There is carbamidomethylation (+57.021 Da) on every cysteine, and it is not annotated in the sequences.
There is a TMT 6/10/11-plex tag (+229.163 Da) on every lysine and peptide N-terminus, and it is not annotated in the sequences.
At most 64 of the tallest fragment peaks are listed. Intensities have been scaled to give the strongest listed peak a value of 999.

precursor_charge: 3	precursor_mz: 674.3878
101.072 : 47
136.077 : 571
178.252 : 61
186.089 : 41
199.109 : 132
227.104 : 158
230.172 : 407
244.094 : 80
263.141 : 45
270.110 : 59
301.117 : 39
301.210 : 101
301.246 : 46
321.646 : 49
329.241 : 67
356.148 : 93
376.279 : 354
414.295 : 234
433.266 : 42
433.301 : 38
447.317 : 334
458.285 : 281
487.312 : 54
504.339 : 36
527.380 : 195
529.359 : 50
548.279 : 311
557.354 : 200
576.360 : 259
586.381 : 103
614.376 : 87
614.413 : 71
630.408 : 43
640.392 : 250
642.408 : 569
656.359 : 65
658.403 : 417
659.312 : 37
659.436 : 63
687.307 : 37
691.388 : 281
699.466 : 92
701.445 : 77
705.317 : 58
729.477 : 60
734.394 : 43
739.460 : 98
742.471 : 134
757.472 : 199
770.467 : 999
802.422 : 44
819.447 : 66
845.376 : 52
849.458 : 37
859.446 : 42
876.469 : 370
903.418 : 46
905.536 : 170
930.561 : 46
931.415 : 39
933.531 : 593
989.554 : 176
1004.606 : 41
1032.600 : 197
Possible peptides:
- AILDQYVIGQDEAK 99%
Precursor mass error: +8.4 ppm; Matched intensity: 64%; Backbone bonds with an ion: 13 of 13; Protein: ATP-dependent Clp protease ATP-binding subunit ClpX (clpX, B8FVI0); Residues: 69-82; Protein's organism: Desulfitobacterium hafniense; Measured neutral mass: 2020.142 Da
Labelled peaks:
101.072	imm(Q)
136.077	imm(Y)
186.089	internal GQ
230.172	tag ion
244.094	internal DQ
263.141	internal YV
301.117	internal GQD
301.210	b1
376.279	y1
414.295	b2
447.317	y2
527.380	b3
576.360	y3
614.413	a4
642.408	b4
691.388	y4
742.471	a5
770.467	b5
802.422	y5-NH3
819.447	y5
859.446	y6-NH3
876.469	y6
905.536	a6
933.531	b6
989.554	y7
1004.606	a7
1032.600	b7

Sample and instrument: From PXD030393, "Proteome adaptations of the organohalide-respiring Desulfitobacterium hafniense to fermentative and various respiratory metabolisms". Origin (species): Desulfitobacterium hafniense DCB-2. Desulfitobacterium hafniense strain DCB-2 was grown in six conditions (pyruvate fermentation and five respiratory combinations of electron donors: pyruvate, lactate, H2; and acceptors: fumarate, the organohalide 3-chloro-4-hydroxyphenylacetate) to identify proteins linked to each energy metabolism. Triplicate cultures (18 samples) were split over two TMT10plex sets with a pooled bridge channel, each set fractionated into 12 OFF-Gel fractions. The protease used was trypsin. The fragmentation method was HCD, and the measurements were made on Orbitrap Fusion Lumos.